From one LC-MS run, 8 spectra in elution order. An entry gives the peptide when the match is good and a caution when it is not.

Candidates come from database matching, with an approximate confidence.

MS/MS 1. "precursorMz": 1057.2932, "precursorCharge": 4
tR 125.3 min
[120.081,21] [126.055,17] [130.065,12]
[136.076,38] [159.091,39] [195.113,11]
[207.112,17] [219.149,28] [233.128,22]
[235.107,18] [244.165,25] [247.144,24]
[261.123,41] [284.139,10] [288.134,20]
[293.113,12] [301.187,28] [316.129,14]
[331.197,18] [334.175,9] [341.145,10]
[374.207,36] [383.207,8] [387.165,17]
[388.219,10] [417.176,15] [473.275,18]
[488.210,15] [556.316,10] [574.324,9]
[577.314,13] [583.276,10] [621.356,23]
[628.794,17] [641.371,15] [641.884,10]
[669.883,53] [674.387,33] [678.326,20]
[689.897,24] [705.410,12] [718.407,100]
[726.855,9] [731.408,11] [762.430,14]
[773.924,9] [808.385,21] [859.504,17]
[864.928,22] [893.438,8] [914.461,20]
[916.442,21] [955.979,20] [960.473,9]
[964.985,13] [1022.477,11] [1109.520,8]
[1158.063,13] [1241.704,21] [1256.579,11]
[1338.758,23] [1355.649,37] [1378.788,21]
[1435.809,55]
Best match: VFSPGPHGHPDQVPYIVTWEAIAYEPPPWVK[+57.0215]PFVSPK
ID confidence: 65%
Other possibilities: VFSPGPHGHPDQVPYIVTWEAIAYEPPPWVKPFVSPK[+57.0215] [5%]
Matched peaks for the first candidate:
y12++: 718.41
y12: 1435.81
y11++: 669.88
int PY: 261.12
imm W: 159.09
imm Y: 136.08
b13: 1355.65
int PYI: 374.21
y6: 674.39
a2: 219.15
y2: 244.17
b2: 247.14
y10++: 621.36
y11: 1338.76
b16++: 864.93
int PY-CO: 233.13
b15++: 808.39
b9: 916.44
y10: 1241.70
imm F: 120.08
b13++: 678.33
b18-H2O++: 955.98
int TW: 288.13
b17++: 914.46
int VPYI: 473.28
int FS: 235.11
y3: 331.20
int FS-CO: 207.11
int WEA: 387.17
b12++: 628.79
y7: 859.50
int TWEA: 488.21
int TWE: 417.18
int PPPWVK[+57.0215]: 762.43
int WE: 316.13
int PPPWV: 577.31
b21++: 1158.06
b18++: 964.99
int YE: 293.11
b12: 1256.58
int PP: 195.11
int PDQ: 341.15
int PW: 284.14
int PGPHGH: 583.28
int PYIVT: 574.32
b3: 334.18
y13-H2O++: 773.92
b14++: 726.86
int PWV: 383.21

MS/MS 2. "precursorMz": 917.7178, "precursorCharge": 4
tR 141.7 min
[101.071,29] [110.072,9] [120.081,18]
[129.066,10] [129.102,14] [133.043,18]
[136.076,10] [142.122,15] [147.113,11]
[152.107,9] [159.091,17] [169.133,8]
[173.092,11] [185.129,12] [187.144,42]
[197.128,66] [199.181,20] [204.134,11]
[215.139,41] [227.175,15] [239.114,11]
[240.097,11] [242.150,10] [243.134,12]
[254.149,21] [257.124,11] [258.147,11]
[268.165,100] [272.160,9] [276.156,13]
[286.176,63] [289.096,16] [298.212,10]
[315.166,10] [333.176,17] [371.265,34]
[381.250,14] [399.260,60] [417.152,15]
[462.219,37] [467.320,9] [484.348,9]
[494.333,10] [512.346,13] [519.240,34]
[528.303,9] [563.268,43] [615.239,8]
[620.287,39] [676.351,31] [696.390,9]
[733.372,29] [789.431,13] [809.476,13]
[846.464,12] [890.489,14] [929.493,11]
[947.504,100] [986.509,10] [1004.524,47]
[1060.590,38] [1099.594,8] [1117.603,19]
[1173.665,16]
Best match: LTALIESVLTTH[+57.0215]QPTWDDC[+57.0215]QQLLGTLLTGEEK
ID confidence: 20%
Other possibilities: LTALIESVLTTHQPTWD[+57.0215]DC[+57.0215]QQLLGTLLTGEEK [10%]; LTALIESVLTTHQPTWDD[+57.0215]C[+57.0215]QQLLGTLLTGEEK [5%]
Matched peaks for the first candidate:
y9: 947.50
b3-H2O: 268.17
b2-H2O: 197.13
b3: 286.18
b4: 399.26
y5: 563.27
a2: 187.14
b2: 215.14
y10: 1060.59
y4: 462.22
a4: 371.27
y6: 676.35
imm Q: 101.07
int LGT-H2O: 254.15
int LI-CO: 199.18
imm C(cam): 133.04
imm W: 159.09
y11: 1173.67
int C[+57.0215]Q: 289.10
int LI: 227.18
int C[+57.0215]QQ: 417.15
y8: 890.49
y1-H2O: 129.10
b4-H2O: 381.25
y7: 789.43
b8-H2O: 809.48
y2: 276.16
b5: 512.35
int IE: 243.13
int AL: 185.13
int TA: 173.09
y9-H2O: 929.49
int QQ: 257.12
y1: 147.11
y2-H2O: 258.15
int ALI: 298.21
int QL: 242.15
b5-H2O: 494.33
a5: 484.35
imm H: 110.07
int LGT: 272.16
int PTWDD: 615.24

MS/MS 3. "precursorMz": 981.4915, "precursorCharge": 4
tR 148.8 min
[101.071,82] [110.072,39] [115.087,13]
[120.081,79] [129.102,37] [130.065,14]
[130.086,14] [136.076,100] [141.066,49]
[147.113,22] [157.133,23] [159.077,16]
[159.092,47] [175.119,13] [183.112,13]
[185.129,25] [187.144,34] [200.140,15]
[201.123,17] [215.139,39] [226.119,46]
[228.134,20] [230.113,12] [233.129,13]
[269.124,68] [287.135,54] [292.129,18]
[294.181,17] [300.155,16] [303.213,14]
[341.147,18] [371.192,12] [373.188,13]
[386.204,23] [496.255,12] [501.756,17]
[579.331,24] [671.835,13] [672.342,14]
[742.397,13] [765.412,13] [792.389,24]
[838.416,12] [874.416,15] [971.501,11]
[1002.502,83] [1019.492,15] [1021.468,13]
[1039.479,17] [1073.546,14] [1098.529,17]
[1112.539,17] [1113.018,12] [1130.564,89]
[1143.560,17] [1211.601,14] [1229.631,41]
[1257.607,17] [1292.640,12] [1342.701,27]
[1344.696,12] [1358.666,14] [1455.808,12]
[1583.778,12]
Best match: GTQVGAYFGSAIALADLNNDGWQDLLVGAPYYFERK with an M+3 precursor
ID confidence: 65%
Other possibilities: GTQVGAYFGSAIALADLN[+0.9840]NDGWQDLLVGAPYYFERK with an M+2 precursor [10%]; GTQVGAYFGSAIALADLNN[+0.9840]DGWQDLLVGAPYYFERK with an M+2 precursor [10%]
From protein: Integrin alpha-3 (Itga3, Q62470); Species: Mus musculus
Matched peaks for the first candidate:
imm Y: 136.08
y9: 1130.56
y7: 1002.50
imm Q: 101.07
imm F: 120.08
b3-H2O: 269.12
b3: 287.14
b2-H2O: 141.07
imm W: 159.09
int GAP: 226.12
y10: 1229.63
y1-H2O: 129.10
y11: 1342.70
int AI: 185.13
y4: 579.33
int AI-CO: 157.13
b4: 386.20
y1: 147.11
int QV: 228.13
int GAY: 292.13
y9-H2O: 1112.54
y7++: 501.76
b11: 1039.48
int LAD: 300.16
b2: 159.08
int QV-CO: 200.14
y1-NH3: 130.09
y8: 1073.55
y2: 303.21
y10-H2O: 1211.60
b11-H2O: 1021.47
y5: 742.40
int ALAD: 371.19
b6-H2O: 496.26
int TQ: 230.11
y12: 1455.81
y22++: 1292.64
y21+++: 838.42
y16++: 971.50

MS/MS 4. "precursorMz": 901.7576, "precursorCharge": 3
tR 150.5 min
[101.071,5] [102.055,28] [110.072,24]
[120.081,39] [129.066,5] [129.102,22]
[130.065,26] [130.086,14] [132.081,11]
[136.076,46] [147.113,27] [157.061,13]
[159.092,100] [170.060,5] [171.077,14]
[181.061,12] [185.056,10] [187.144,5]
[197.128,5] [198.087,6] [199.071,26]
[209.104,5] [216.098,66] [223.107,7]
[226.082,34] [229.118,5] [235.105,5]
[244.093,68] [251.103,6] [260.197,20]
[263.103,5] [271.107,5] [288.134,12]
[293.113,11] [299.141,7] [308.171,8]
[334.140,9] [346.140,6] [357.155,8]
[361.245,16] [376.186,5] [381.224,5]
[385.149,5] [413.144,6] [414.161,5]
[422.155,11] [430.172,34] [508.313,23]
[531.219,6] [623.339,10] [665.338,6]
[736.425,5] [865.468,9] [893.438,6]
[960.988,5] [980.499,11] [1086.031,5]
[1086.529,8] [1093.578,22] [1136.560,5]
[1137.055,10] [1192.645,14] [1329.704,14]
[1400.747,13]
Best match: NEWTSYYEEVAHVLDEIDFTIK with an M+2 precursor
ID confidence: 99%
Modified residues: none; Formula: C124H177N27O41; Calculated monoisotopic mass: 2700.2595 Da; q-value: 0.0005; From protein: Aldehyde dehydrogenase, dimeric NADP-preferring (Aldh3a1, P47739); Species: Mus musculus
Matched peaks:
imm W: 159.09
b2: 244.09
a2: 216.10
imm Y: 136.08
imm F: 120.08
b3: 430.17
b2-H2O: 226.08
imm E: 102.06
y1: 147.11
imm H: 110.07
y4: 508.31
y9: 1093.58
y1-H2O: 129.10
y2: 260.20
y3: 361.25
y11: 1329.70
y10: 1192.65
y1-NH3: 130.09
y12: 1400.75
int WT: 288.13
int YEE: 422.16
y8: 980.50
int YE: 293.11
y5: 623.34
y19++ M+1: 1137.06
y7: 865.47
int VAH: 308.17
y18++ M+1: 1086.53
int SY-CO: 223.11
b3-NH3: 413.14
b4: 531.22
int SY: 251.10
int AH: 209.10
int IDF: 376.19
int DF: 263.10
int EV: 229.12
y16++: 960.99
y6: 736.43
y19++: 1136.56
y18++: 1086.03

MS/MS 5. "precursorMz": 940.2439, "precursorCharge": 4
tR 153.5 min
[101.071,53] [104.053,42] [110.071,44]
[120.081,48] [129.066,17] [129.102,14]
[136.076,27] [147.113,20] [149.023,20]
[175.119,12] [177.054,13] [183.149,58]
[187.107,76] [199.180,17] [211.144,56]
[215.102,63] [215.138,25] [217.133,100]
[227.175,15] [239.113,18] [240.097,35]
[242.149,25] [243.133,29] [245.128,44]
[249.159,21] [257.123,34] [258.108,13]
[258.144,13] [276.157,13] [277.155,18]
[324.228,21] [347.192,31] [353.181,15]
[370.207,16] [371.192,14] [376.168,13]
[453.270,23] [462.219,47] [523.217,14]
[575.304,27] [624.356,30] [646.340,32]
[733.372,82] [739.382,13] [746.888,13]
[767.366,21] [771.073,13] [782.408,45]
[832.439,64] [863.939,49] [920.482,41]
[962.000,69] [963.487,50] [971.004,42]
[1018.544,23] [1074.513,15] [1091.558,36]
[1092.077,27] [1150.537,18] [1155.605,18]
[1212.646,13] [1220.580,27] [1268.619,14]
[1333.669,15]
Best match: YIFHSFIERLWAYLTIQQLLEQMVSALDAEK with an M+2 precursor
ID confidence: 98%
Modified residues: none; Formula: C176H267N41O48S; Calculated monoisotopic mass: 3754.9433 Da; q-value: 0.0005; From protein: Inter-alpha-trypsin inhibitor heavy chain H4 (ITIH4, Q3T052); Species: Bos taurus
Matched peaks:
y7: 733.37
int VS: 187.11
b15-H2O++: 962.00
y8: 832.44
imm Q: 101.07
y9: 963.49
b13++: 863.94
imm F: 120.08
y4: 462.22
b12++: 782.41
imm H: 110.07
imm M: 104.05
b15++: 971.00
b14++: 920.48
int EQ-H2O: 240.10
int QQ: 257.12
y6: 646.34
y3: 347.19
int IE: 243.13
imm Y: 136.08
y5: 575.30
y11: 1220.58
int IQ: 242.15
int LT: 215.14
b16-H2O++: 1018.54
a2: 249.16
y1: 147.11
b18++: 1155.61
b2: 277.16
int LL-CO: 199.18
int IQQ: 370.21
y12: 1333.67
int LEQ-H2O: 353.18
int LL: 227.18
y10-NH3: 1074.51
y1-H2O: 129.10
int LEQ: 371.19
b11++: 746.89
y2-H2O: 258.14
y2: 276.16
int EQ: 258.11

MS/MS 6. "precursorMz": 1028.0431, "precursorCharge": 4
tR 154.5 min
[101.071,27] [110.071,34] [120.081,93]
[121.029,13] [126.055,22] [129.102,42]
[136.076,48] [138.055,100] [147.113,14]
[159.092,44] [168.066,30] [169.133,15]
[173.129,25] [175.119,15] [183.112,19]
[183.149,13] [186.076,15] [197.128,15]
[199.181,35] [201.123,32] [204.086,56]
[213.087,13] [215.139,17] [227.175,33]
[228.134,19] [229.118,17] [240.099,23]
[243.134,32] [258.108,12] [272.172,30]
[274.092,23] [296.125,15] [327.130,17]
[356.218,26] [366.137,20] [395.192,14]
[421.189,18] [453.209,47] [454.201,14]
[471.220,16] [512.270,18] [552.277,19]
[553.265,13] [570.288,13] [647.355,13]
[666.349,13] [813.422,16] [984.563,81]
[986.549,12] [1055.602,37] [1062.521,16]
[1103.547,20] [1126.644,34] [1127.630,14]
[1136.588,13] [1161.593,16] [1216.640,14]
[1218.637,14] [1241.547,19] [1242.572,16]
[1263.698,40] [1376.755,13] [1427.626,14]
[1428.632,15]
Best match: EVGNAVLFC[+57.0215]LLIEQSLSLEEVC[+57.0215]DLLHAAPFQNILPR with an M+1 precursor
ID confidence: 90%
Modified residues: carbamidomethylation on C9 and carbamidomethylation on C22; Formula: C184H295N47O55S2; Calculated monoisotopic mass: 4107.1173 Da; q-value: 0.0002; From protein: Cytoplasmic FMR1-interacting protein 1 (Cyfip1, Q7TMB8); Species: Mus musculus
Matched peaks:
imm F: 120.08
y8: 984.56
b5-H2O: 453.21
y11: 1263.70
y9: 1055.60
imm H: 110.07
y10: 1126.64
a2: 201.12
y2: 272.17
imm Q: 101.07
int LIE: 356.22
b10: 1103.55
b6-H2O: 552.28
int LFC[+57.0215]: 421.19
b2: 229.12
y20++: 1161.59
b8-NH3: 813.42
b5: 471.22
y1: 175.12
b11: 1216.64
b6-NH3: 553.27
b6: 570.29
b7-NH3: 666.35

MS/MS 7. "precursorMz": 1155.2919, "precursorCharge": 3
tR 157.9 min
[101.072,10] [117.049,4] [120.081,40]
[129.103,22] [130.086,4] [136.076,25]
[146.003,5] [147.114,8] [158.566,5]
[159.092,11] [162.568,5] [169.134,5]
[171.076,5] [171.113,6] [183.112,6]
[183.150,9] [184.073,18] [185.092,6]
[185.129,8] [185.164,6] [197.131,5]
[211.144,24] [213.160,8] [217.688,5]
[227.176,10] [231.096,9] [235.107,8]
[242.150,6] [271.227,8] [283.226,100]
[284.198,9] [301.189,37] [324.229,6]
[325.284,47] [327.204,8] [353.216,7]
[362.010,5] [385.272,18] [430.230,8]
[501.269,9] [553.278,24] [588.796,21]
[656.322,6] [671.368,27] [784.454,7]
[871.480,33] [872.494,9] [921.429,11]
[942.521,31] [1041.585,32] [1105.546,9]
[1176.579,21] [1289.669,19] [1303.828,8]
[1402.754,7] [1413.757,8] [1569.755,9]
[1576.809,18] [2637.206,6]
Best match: RC[+57.0215]SMLSSVLAALIGIVGSAYC[+57.0215]VIVASLGLAEGPK with an M+1 precursor
ID confidence: 90%
Modified residues: carbamidomethylation on C2 and carbamidomethylation on C21; Formula: C152H260N40O45S3; Calculated monoisotopic mass: 3461.8448 Da; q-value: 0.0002; From protein: Transmembrane 4 L6 family member 1 (Tm4sf1, Q64302); Species: Mus musculus
Matched peaks:
y3: 301.19
y9: 871.48
y11: 1041.59
y10: 942.52
y7: 671.37
imm Y: 136.08
b10++: 553.28
y1-H2O: 129.10
b11: 1176.58
b11++: 588.80
b12: 1289.67
y15: 1576.81
b8: 921.43
int LI: 227.18
int VLA: 284.20
y5: 501.27
b10: 1105.55
int AY: 235.11
y14: 1413.76
y1: 147.11
int GIVG: 327.20
int LA: 185.13
int VL: 213.16
y4: 430.23
b13: 1402.75
y8: 784.45
int IG: 171.11
int VL-CO: 185.16
int GLA: 242.15
y1-NH3: 130.09

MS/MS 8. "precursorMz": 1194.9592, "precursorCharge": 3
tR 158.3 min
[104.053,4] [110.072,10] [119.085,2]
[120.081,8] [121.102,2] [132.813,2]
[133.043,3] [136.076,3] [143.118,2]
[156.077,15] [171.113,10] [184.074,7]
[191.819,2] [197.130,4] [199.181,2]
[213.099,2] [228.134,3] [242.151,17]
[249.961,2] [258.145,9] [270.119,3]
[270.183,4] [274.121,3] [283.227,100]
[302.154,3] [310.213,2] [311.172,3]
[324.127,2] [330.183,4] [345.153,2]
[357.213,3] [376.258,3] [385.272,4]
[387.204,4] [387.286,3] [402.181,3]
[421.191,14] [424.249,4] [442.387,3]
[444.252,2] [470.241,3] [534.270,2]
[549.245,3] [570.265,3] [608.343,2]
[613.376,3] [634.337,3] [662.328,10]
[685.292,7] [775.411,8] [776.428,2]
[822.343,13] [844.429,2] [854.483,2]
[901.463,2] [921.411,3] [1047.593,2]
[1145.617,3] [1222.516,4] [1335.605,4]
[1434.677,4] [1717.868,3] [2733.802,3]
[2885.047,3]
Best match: IGALC[+57.0215]FLLSGIVVMIGSMGLIVLDWVHDASAAGGH with an M+3 precursor
ID confidence: 90%
Modified residues: carbamidomethylation on C5; Formula: C162H259N41O44S3; Calculated monoisotopic mass: 3578.8452 Da; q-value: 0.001; From protein: Sodium-coupled neutral amino acid symporter 2 (Slc38a2, Q8CFE6); Species: Mus musculus
Matched peaks:
b3: 242.15
y1: 156.08
int LC[+57.0215]F: 421.19
y9: 822.34
b2: 171.11
imm H: 110.07
b6: 662.33
int LSG: 258.15
imm F: 120.08
b7: 775.41
y8: 685.29
y13: 1335.61
y12: 1222.52
imm M: 104.05
int VVM: 330.18
y14: 1434.68
int GIV: 270.18
y3: 270.12
y7: 570.27
int GALC[+57.0215]: 402.18
b11: 1145.62
int SGIV: 357.21
int MIG: 302.15
imm C(cam): 133.04
y10: 921.41
a6: 634.34
y17: 1717.87
int LC[+57.0215]FL: 534.27
y2: 213.10
a2: 143.12

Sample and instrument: The study's record names Homo sapiens and Mus musculus. Experimental condition: strain: Pan02 (pancreatic cancer cell line); material: exosomes from cell culture supernatant; extract: sequential ultracentrifugation, tryptic digest. The enzyme used for digestion was trypsin. Peptides were fragmented with HCD.